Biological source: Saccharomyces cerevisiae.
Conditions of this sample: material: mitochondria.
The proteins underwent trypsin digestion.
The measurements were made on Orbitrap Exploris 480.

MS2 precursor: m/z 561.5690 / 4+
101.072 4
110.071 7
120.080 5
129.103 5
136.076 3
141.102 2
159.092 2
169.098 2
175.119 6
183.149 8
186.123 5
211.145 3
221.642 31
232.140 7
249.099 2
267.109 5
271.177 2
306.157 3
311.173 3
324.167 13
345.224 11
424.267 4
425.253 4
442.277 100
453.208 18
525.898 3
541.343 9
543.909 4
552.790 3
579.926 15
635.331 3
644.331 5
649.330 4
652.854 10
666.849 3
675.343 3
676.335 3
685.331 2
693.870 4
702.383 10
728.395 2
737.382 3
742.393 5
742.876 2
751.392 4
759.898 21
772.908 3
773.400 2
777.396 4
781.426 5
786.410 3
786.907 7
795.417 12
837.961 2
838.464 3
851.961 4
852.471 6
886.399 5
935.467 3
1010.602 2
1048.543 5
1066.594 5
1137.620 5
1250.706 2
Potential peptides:
1. SVHEPVQTGLK[Carbamidomethyl]AVDALVPIGR [fairly high]
Elemental formula: C99H167N29O30 | Monoisotopic mass: 2242.2434 Da | Precursor error: +1.6 ppm | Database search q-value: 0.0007
Labelled peaks: 175.119 -> y1; 232.140 -> y2; 345.224 -> y3; 442.277 -> y4; 221.642 -> y4²⁺; 541.343 -> y5; 271.177 -> y5²⁺; 1010.602 -> y10; 324.167 -> b3; 453.208 -> b4; 649.330 -> b6; 777.396 -> b7; 935.467 -> b9; 1048.543 -> b10; 652.854 -> b12²⁺; 702.383 -> b13²⁺; 759.898 -> b14²⁺; 795.417 -> b15²⁺; 851.961 -> b16²⁺; 424.267 -> y4-H2O; 425.253 -> y4-NH3; 169.098 -> b2-H2O; 306.157 -> b3-H2O; 693.870 -> b13-NH3²⁺; 751.392 -> b14-NH3²⁺; 786.410 -> b15-H2O²⁺; 786.907 -> b15-NH3²⁺; 183.149 -> PI-CO internal; 211.145 -> PI internal; 249.099 -> HE-H2O internal; 267.109 -> HE internal; 101.072 -> Imm-Q; 110.071 -> Imm-H